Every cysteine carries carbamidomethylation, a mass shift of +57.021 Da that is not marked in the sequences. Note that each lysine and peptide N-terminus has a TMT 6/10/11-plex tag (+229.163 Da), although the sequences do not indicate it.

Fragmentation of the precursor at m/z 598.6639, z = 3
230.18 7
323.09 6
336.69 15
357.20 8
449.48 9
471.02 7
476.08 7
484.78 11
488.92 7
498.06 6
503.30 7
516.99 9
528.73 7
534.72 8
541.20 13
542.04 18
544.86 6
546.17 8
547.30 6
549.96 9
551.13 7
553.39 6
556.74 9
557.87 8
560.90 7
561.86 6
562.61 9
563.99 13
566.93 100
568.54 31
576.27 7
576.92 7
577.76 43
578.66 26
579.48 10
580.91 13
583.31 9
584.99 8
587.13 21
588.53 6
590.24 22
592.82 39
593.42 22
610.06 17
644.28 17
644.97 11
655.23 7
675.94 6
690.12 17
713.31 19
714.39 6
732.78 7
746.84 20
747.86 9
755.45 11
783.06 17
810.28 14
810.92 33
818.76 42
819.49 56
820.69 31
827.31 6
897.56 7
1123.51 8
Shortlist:
  ATNRPQALHCLQR (prob. 99%)
Formula: C72[13C]4H129N26[15N]O21S
Calculated mass: 1792.9682 Da
Matched intensity: 22%
Bonds covered: 7 of 12
From protein: Uncharacterized protein (PAPYR_7294, A0ABQ8UDC2)
Measured neutral mass: 1792.970 Da
Peaks accounted for:
m/z 336.69: b4(2+)
m/z 357.20: y5(2+)
m/z 449.48: y7(2+) or b6(2+)
m/z 484.78: b7(2+)
m/z 541.20: b8(2+)
m/z 576.27: y4
m/z 592.82: parent-18(3+)
m/z 610.06: b9(2+)
m/z 690.12: b10(2+)
m/z 713.31: y5
m/z 714.39: y5 iso1
m/z 746.84: b11(2+)
m/z 810.92: b12(2+)

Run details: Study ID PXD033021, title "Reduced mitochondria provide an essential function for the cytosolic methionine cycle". Sample: Paratrimastix pyriformis. Protease for the digest: trypsin. Instrument used: Orbitrap Fusion. Fragmentation used: CID. Fragment tolerance: 0.5 m/z.